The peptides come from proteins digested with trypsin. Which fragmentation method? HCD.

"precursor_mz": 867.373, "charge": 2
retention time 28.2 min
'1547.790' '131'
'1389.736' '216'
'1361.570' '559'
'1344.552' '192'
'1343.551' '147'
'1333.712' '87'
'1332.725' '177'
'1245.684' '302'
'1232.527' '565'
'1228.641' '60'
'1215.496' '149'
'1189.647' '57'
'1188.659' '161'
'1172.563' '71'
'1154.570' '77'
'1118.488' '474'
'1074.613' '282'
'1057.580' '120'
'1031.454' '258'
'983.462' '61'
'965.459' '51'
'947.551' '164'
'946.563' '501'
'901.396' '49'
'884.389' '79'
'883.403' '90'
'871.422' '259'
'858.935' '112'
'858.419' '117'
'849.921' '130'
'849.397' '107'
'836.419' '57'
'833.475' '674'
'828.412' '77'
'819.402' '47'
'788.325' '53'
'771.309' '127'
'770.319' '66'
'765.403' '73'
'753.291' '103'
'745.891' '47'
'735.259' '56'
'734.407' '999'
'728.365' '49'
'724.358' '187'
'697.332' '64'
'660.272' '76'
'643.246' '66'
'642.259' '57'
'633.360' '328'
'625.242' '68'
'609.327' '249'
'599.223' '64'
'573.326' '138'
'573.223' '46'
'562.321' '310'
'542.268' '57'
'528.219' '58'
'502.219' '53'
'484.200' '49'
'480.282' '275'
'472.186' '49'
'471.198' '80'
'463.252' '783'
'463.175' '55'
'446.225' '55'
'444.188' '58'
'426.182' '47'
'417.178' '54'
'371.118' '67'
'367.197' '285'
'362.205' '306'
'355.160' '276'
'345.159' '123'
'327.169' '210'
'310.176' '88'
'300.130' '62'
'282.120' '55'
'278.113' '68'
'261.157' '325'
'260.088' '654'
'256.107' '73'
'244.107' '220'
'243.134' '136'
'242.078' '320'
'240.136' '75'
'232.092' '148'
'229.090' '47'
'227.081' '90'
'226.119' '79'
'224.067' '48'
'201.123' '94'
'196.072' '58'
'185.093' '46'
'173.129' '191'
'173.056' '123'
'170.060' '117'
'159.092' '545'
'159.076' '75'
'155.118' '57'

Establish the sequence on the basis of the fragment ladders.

The precursor's neutral mass is 1732.731 Da, given m/z 867.373 and charge 2+.

y-ion ladder, read starting at the C-terminus, from H2O plus a proton (19.018):
y2 310.176: +291.158 = maybe K + Y; order not shown
y3 367.197: +57.021 = G
y4 480.282: +113.085 = L/I
y5 609.327: +129.045 = E
y6 724.358: +115.031 = D
y7 871.422: +147.064 = F
y8 1031.454: +160.032 = C(+57.02)
y9 1118.488: +87.034 = S
y10 1232.527: +114.039 = N
y11 1361.570: +129.043 = E
Delta (MH+ - last y): 372.17 = tentatively W + W

Series: b; read from: N-terminus; start: a proton (1.007):
b2 173.056: +172.049 = maybe D + G; order not shown
b3 260.088: +87.032 = S
b5 502.219: +242.131 = maybe E + L/I, or K + N; order not shown

Given the precursor mass, the b ion at 260.088 and the y ion at 1361.570 break bonds that are 113.09 apart: L/I

Together the steps give [172.049 Da]SLENSC[+57.0215]FDELG[291.158 Da], with each open stretch written as its mass. I and L are not distinguished.

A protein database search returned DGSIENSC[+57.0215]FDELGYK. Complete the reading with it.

- DG: calculated 172.048, observed 172.049
- YK: calculated 291.158, observed 291.158
Total: 1732.725 Da calculated, 1732.731 Da from the precursor.

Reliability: 99%
Annotated peaks: y4-NH3 (463.252), b3 (260.088), y10 (1232.527), y11 (1361.570), y9 (1118.488), b3-H2O (242.078), y3 (367.197), b4-H2O (355.160), y4 (480.282), y7 (871.422), y8 (1031.454), y5 (609.327), y11-NH3 (1344.552), y6 (724.358), y10-NH3 (1215.496), a3 (232.092), y11-H2O (1343.551), b2 (173.056), y2 (310.176), b5 (502.219), b5-H2O (484.200)
Probably mixed in: WGTGSGNQLVTAVTTNK/2 at m/z 867.45, with b2 (244.107), y2 (261.157), b3 (345.159), y3 (362.205), y5 (562.321), y6 (633.360), b7 (660.272), y7 (734.407), y8 (833.475), y9 (946.563), y10 (1074.613), y11 (1188.659), y12 (1245.684), y14 (1389.736)